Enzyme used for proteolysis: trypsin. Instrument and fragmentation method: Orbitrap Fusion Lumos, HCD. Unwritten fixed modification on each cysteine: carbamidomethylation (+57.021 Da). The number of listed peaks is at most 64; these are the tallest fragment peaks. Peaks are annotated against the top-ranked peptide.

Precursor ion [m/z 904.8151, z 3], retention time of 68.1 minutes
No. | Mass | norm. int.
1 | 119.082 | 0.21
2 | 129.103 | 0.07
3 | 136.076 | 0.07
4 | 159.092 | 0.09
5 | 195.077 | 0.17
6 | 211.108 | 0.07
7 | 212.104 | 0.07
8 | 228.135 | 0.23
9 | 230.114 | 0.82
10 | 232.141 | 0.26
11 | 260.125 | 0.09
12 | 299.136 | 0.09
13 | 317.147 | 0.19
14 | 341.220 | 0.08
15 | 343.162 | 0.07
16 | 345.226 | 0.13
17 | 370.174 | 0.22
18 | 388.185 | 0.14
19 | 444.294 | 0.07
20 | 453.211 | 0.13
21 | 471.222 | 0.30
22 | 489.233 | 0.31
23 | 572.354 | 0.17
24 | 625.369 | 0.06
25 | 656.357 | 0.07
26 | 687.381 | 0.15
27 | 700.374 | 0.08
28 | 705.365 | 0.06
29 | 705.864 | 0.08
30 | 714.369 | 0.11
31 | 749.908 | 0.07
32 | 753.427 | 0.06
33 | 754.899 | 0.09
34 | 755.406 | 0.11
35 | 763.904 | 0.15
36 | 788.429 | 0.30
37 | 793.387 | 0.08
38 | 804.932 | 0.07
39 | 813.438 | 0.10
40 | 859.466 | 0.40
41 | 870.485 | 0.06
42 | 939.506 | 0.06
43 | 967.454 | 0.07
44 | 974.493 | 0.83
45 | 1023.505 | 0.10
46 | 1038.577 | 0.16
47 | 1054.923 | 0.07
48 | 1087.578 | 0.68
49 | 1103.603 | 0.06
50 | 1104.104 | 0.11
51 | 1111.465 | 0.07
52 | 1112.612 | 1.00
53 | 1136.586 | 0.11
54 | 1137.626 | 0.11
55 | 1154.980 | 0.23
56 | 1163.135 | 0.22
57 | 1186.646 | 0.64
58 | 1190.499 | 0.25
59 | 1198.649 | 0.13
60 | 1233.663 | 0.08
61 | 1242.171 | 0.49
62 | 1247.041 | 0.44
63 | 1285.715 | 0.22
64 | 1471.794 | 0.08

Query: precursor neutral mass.
Mass (neutral) 2711.423 Da, computed as (m/z − 1.00728) × 3.

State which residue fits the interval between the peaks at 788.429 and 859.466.
With a residue mass of 71.037, alanine (A) matches the gap of 71.037.

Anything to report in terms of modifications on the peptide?
No, none.

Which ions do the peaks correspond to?
232.14	y2 +GR
345.23	y3 +L
444.29	y4 +V
572.35	y5 +Q
687.38	y6 +D
788.43	y7 +T
859.47	y8 +A
974.49	y9 +D
1087.58	y10 +I
1186.65	y11 +V
1285.72	y12 +V
1471.79	y13 +W
1112.61	y20++
1163.14	y21++ +T
1198.65	y22++ +A
1242.17	y23++ +S
230.11	b2 +TQ
317.15	b3 +S
388.19	b4 +A
489.23	b5 +T
714.37	b13++
763.90	b14++ +V
813.44	b15++ +V
1103.60	y20-H2O++
1104.10	y20-NH3++
1233.66	y23-NH3++
212.10	b2-H2O
299.14	b3-H2O
370.17	b4-H2O
471.22	b5-H2O
705.37	b13-H2O++
754.90	b14-H2O++
804.93	b15-NH3++
228.14	int. IN
260.13	int. SAT
341.22	int. QVL
343.16	int. DQV
625.37	int. PATINK
159.09	imm(W)
705.86	b13-H2O++ M+1
755.41	b14-H2O++ M+1

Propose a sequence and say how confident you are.
TQSATPATINKQWVVIDATDQVLGR
Estimated probability: 99%

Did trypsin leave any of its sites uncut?
1 found, after K11.

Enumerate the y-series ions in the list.
y2, y3, y4, y5, y6, y7, y8, y9, y10, y11, y12, y13, y20, y21, y22 and y23.

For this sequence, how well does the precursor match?
By calculation the m/z is 904.8154, which means an error of -0.3 ppm.

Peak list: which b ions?
b2, b3, b4, b5, b13, b14 and b15.